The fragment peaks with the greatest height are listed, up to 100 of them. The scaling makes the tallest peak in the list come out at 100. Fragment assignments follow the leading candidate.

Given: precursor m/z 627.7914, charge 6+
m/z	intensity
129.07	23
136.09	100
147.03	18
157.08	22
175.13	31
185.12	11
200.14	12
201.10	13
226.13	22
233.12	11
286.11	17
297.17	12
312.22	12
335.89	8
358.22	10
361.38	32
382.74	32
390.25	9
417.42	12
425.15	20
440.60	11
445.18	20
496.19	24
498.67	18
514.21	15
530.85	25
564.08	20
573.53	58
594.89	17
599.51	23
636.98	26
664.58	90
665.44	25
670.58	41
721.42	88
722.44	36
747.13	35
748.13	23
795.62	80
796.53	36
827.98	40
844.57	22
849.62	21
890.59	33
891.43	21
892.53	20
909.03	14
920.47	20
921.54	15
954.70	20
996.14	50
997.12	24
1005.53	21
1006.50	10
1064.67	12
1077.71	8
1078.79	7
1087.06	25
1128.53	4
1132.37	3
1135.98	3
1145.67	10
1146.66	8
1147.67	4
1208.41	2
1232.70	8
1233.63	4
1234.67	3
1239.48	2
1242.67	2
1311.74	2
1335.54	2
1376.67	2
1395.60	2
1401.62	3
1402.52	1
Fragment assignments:
  136.09 imm Y
  147.03 a2
  157.08 b2-H2O or y1-H2O
  175.13 y1 or b2
  286.11 b3-H2O
  312.22 y2
  361.38 y6²⁺
  425.15 y3
  496.19 y4
  573.53 y10²⁺
  670.58 b18³⁺
  721.42 y6
  722.44 y6 M+1
  747.13 y13²⁺
  795.62 y14²⁺
  849.62 y7
  890.59 b16²⁺ or y23-H2O³⁺
  920.47 y8
  921.54 y8 M+1
  954.70 y25³⁺ or b17²⁺
  1005.53 b18²⁺
  1087.06 b19²⁺
  1128.53 y10-NH3
  1132.37 b11
  1145.67 y10
  1146.66 y10 M+1
  1232.70 y11
  1233.63 y11 M+1
  1395.60 y12
Peptide matches:
1. SSEPVR[+0.9840]EDSSGMHHENQTYPPYSPQAQPQAIHR: 0.65
2. SSEPVREDSSGMHHEN[+0.9840]QTYPPYSPQAQPQAIHR: 0.10
3. SSEPVREDSSGMHHENQ[+0.9840]TYPPYSPQAQPQAIHR: 0.10
4. none of these: 0.15
Localization is not certain.
Protein match: Tight junction protein 1 (Tjp1, P39447) | Organism: Mus musculus

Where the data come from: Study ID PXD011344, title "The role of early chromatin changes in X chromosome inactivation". The analysed material came from Mus musculus. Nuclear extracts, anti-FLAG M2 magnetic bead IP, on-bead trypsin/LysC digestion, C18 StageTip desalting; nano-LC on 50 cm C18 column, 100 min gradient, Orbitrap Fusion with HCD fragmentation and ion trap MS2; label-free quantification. Sample conditions: strain: TX1072 female embryonic stem cell line or derived clone; material: embryonic stem cell nuclear extract; extract: anti-FLAG immunoprecipitation, on-bead digest. Proteins were digested with trypsin. Data were collected with HCD fragmentation on Orbitrap Fusion. Expect fragment mass errors of up to 0.5 m/z.